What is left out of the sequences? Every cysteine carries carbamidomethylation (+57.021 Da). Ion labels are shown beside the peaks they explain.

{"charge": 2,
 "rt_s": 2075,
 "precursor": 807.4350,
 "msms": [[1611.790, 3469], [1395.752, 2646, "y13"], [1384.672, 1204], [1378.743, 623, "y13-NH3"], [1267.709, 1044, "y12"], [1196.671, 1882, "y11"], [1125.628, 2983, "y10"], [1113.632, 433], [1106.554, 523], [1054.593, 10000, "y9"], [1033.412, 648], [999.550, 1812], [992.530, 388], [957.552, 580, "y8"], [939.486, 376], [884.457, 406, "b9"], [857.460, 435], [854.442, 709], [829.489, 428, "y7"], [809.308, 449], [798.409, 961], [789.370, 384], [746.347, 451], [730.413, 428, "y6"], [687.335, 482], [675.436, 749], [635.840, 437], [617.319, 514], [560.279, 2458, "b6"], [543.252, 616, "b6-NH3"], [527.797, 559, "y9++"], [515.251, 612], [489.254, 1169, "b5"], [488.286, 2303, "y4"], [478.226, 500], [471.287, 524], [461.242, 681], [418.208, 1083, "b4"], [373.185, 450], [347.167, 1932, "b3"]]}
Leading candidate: AFQAAAPQVLEPLMK (confidence 99%)
Molecular formula: C74H120N18O20S | Monoisotopic mass: 1612.8647 Da | Explained intensity: 64% | From protein: Elongation factor G, mitochondrial (MEF1, A0A9W4UIY5) | Position in protein: 693-707 | Taxon: Periconia digitata

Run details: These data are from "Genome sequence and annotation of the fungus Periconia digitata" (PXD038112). Species: Periconia digitata. The protease used was trypsin. The experiment used timsTOF Pro as its mass spectrometer.